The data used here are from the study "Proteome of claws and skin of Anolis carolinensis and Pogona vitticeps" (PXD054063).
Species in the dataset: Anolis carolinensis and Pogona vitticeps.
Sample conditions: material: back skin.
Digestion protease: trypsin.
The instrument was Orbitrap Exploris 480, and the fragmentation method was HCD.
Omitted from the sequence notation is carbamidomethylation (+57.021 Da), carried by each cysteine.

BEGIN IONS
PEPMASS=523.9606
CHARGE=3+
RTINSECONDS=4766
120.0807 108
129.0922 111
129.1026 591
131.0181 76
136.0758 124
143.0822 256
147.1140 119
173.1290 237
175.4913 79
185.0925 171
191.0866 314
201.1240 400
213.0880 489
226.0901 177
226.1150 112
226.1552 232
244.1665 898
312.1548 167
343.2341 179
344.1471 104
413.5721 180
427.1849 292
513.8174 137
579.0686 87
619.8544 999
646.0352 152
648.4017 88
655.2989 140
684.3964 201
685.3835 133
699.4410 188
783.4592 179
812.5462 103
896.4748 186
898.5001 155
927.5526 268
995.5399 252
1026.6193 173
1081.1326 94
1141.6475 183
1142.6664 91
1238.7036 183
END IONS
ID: ISMPDVDLDLKVPK (confidence 0.99)
Calculated monoisotopic mass: 1568.8484 Da
Error: +7.4 ppm
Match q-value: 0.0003
Measured neutral mass: 1568.860 Da
Stretches of unproven order: I1-S2, D7-L8, D9-K11
Peak assignments:
y1-H2O: 129.1026
y1: 147.1140
a2: 173.1290
int(PD-CO): 185.0925
b2: 201.1240
int(PD): 213.0880
y2-H2O: 226.1552
y2: 244.1665
int(PDV): 312.1548
y3: 343.2341
int(DLD): 344.1471
y11+++: 413.5721
int(PDVD): 427.1849
y9++: 513.8174
y11++: 619.8544
int(PDVDLD): 655.2989
y6: 699.4410
y8: 927.5526
y9: 1026.6193
y10: 1141.6475
y11: 1238.7036